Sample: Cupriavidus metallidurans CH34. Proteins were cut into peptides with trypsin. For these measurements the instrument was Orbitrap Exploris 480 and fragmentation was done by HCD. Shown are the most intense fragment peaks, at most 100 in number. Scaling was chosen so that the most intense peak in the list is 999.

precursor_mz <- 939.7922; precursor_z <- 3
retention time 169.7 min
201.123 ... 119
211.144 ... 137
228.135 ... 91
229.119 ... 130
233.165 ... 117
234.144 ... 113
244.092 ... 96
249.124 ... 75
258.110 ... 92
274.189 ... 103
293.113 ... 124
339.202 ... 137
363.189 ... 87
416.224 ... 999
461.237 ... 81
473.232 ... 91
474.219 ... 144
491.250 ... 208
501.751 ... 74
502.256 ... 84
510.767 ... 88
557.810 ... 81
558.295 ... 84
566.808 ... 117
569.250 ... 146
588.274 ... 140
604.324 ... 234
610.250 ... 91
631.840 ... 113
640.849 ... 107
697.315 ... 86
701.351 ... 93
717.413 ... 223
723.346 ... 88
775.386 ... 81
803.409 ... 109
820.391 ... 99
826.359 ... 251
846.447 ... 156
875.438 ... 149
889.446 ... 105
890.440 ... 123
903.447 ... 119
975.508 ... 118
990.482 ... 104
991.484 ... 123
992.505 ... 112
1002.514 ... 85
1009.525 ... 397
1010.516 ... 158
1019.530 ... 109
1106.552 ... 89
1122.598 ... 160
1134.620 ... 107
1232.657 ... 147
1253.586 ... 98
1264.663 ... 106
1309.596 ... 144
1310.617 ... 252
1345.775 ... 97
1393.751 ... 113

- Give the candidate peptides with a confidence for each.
  - LDLSMYPIQDDQEFIYELLQESK (99%)

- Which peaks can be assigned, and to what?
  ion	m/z
a2	201.123
b2	229.119
y2	234.144
internal PIQ	339.202
y3	363.189
y4-H2O	473.232
y4-NH3	474.219
y4	491.250
y5	604.324
internal PIQDDQ	697.315
y6	717.413
b6	723.346
b7	820.391
y7	846.447
y16-H2O++	990.482
y8-NH3	992.505
y8	1009.525
y9	1122.598